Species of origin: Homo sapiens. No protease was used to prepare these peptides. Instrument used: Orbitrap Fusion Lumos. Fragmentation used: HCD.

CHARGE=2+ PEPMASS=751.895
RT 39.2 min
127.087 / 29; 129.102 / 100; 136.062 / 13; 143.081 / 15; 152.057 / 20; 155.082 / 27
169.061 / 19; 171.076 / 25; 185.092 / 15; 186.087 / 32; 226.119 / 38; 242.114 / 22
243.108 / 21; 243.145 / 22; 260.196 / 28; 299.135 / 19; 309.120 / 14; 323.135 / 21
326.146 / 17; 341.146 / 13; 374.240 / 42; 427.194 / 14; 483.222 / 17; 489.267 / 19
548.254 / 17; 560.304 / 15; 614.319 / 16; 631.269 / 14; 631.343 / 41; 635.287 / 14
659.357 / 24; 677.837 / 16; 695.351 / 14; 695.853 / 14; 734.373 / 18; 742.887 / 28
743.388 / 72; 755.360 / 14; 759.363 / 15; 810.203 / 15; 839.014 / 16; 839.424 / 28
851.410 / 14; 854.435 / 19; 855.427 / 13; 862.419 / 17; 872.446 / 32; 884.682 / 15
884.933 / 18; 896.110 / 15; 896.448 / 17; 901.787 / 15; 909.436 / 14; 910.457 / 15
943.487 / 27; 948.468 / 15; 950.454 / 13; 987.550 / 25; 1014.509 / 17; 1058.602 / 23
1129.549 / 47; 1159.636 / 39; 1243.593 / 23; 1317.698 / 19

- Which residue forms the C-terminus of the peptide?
  L/I, leucine or isoleucine.

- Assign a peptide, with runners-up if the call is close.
  1. ANGTTADKIAADNKL, 99%

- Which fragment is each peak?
  260.196 y2 +KL, 374.240 y3 +N, 489.267 y4 +D, 560.304 y5 +A, 631.343 y6 +A, 987.550 y9 +DKI, 1159.636 y11 +TA, 1317.698 y13 +GT, 659.357 y13^2+, 186.087 b2 +AN, 243.108 b3 +G, 631.269 b7, 759.363 b8 +K, 872.446 b9 +I, 943.487 b10 +A, 1014.509 b11 +A, 1129.549 b12 +D, 1243.593 b13 +N, 614.319 y6-NH3, 169.061 b2-NH3, 326.146 b4-H2O, 427.194 b5-H2O, 854.435 b9-H2O, 855.427 b9-NH3, 677.837 b14-NH3^2+, 742.887 precursor-H2O^2+, 743.388 precursor-NH3^2+, 143.081 int(AA), 243.145 int(NK)